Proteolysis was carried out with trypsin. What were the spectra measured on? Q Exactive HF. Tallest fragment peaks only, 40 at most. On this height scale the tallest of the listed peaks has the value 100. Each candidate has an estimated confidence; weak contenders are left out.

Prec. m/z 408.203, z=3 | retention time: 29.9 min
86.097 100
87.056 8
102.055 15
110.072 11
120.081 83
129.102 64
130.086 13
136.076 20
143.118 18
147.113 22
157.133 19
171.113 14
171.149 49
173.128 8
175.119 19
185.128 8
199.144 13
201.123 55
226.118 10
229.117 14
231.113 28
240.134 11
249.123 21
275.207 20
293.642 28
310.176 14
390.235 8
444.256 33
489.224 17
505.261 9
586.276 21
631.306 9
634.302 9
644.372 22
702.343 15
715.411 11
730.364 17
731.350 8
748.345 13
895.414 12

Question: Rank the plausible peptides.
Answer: VVEFNEDDKK
Estimated confidence: 0.99
Not ruled out: n/a

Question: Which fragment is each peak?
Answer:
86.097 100 ?
87.056 8 imm(N)
102.055 15 imm(E)
110.072 11 ?
120.081 83 imm(F)
129.102 64 y1-H2O
130.086 13 y1-NH3
136.076 20 ?
143.118 18 ?
147.113 22 y1
157.133 19 ?
171.113 14 ?
171.149 49 a2
173.128 8 ?
175.119 19 ?
185.128 8 ?
199.144 13 b2
201.123 55 ?
226.118 10 ?
229.117 14 ?
231.113 28 ?
240.134 11 ?
249.123 21 ?
275.207 20 y2
293.642 28 ?
310.176 14 b3-H2O
390.235 8 y3
444.256 33 ?
489.224 17 ?
505.261 9 y4
586.276 21 ?
631.306 9 ?
634.302 9 y5
644.372 22 ?
702.343 15 ?
715.411 11 ?
730.364 17 ?
731.350 8 ?
748.345 13 y6
895.414 12 y7

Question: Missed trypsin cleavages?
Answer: Yes, 1; the enzyme did not cut after K9.

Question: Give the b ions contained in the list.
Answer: b2.

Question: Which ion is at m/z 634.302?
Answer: The annotation at m/z 634.302 is y5, which stands for the last 5 residues (EDDKK), charge 1+.